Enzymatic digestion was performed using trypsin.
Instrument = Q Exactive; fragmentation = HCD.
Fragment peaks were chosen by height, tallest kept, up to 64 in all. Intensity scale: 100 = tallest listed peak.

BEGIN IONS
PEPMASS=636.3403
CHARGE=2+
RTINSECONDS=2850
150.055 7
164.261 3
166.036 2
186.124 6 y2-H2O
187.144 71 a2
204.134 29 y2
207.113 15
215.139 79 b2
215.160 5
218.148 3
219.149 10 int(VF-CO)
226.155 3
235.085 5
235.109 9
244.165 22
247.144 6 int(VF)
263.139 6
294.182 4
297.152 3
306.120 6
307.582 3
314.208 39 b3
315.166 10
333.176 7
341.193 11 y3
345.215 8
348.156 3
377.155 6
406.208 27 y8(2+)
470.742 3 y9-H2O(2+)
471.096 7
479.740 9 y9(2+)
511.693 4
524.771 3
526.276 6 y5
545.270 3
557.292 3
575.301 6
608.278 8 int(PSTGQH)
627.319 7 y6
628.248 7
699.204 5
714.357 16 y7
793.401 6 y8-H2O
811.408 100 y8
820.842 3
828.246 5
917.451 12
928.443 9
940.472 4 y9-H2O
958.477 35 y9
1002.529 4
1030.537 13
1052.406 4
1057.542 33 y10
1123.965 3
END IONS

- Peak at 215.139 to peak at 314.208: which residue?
  The spacing of 99.069 matches valine (V), whose residue mass is 99.068.

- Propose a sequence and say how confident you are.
  TIVFPSTGQHGK
Estimated confidence: 99%

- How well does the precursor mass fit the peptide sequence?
  The calculated m/z is 636.3408, so the error is -0.7 ppm.

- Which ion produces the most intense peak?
  The peak at m/z 811.408 is the ion y8, which here means the last 8 residues (PSTGQHGK), charge 1+.